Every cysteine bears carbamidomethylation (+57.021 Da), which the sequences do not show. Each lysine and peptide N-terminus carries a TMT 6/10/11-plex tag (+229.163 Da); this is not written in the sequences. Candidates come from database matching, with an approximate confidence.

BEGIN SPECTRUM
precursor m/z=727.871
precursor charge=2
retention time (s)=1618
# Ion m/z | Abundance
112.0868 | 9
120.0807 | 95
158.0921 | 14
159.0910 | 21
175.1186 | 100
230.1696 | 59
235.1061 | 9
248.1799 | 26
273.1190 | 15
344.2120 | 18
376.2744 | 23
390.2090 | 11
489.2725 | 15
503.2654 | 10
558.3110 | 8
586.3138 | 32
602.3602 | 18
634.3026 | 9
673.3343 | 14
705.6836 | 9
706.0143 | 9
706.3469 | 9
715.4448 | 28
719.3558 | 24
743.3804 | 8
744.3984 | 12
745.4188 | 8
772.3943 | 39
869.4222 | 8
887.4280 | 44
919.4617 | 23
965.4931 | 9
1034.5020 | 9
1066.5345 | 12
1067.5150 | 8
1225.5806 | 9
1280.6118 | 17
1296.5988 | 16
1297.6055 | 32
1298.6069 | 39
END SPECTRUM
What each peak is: 175.12 [y1 +R] | 869.42 [y6] | 344.21 [b1 +N] | 586.31 [b4 +NGA] | 772.39 [b5 +W] | 919.46 [b6 +F] | 1066.53 [b7 +F] | 1280.61 [b9 +VD] | 158.09 [y1-17] | 273.12 [y2-17] | 744.40 [a5] | 719.36 [precursor-17^2] | 112.09 [immonium R-17] | 120.08 [immonium F] | 159.09 [immonium W] | 230.17 [cleaved tag]
Potential peptides: {"NNGAWFFVDR": "almost certain"}
Modified residues: only the fixed ones
Cleavages seen: 6 of 9
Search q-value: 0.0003
Neutral mass: 1453.727 Da
Order taken from the database: N2-A4, V8-D9

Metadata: The sample is from Qipengyuania flava. Peptides were generated by digestion with trypsin. Tandem mass spectra were obtained on Q Exactive Plus by means of HCD fragmentation.